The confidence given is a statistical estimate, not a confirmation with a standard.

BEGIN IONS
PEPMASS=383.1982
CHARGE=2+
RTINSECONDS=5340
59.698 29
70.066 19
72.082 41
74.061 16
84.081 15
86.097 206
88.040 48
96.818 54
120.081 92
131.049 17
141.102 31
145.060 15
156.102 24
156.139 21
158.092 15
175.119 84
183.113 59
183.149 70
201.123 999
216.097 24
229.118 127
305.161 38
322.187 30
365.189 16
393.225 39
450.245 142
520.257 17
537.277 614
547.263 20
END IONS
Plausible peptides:
* DLSGAFR: confident, 99%
Modifications: none; Elemental formula: C33H52N10O11; Theoretical neutral mass: 764.3817 Da; Matched intensity: 85%; Bonds covered: 5 of 6; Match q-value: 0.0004; Precursor neutral mass: 764.382 Da; Residues the ladder does not order: D1-L2
Fragment annotation: Imm-L/I = 86.10; a1 = 88.04; Imm-F = 120.08; int(SG) = 145.06; y1-NH3 = 158.09; y1 = 175.12; a2 = 201.12; int(SGA) = 216.10; b2 = 229.12; y2-NH3 = 305.16; y2 = 322.19; y3 = 393.23; y4 = 450.25; y5 = 537.28

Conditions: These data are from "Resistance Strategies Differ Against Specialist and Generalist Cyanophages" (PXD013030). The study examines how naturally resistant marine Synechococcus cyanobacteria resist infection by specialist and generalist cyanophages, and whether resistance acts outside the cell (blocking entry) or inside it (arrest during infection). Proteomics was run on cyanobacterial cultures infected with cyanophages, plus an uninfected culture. Recorded for this sample: organism: Synechococcus; treatment: uninfected. Protein digestion was performed with trypsin. Instrument = Q Exactive; fragmentation = HCD.